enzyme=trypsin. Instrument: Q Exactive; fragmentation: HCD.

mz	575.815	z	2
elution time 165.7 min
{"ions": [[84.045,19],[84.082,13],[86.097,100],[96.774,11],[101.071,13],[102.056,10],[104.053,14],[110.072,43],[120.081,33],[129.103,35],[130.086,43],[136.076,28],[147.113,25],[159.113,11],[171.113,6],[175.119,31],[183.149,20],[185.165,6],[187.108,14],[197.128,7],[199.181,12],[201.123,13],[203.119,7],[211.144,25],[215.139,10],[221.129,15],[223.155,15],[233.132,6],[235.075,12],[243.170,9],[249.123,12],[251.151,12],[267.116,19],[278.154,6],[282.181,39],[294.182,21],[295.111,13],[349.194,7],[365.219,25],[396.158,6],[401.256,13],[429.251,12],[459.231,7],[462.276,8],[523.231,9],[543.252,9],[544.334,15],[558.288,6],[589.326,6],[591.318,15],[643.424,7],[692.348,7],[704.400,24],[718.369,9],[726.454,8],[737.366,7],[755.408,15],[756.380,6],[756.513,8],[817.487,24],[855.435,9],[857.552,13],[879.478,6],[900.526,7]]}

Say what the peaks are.
86.097: imm. L/I, 130.086: y1-NH3, 129.103: y1-H2O, 147.113: y1, 817.487: y7, 704.400: y6, 84.045: imm. E-H2O, 591.318: y5, 104.053: imm. M, 187.108: b2, 84.082: imm. K-NH3, 159.113: a2, 102.056: imm. E, 462.276: y4, 349.194: y3, 900.526: y8-CH4SO, 278.154: y2

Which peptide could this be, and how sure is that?
VSM[+15.9949]ILELAMK
Conf.: 99%

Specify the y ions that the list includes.
y1, y2, y3, y4, y5, y6 and y7.

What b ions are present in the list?
b2.

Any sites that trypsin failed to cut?
No, none.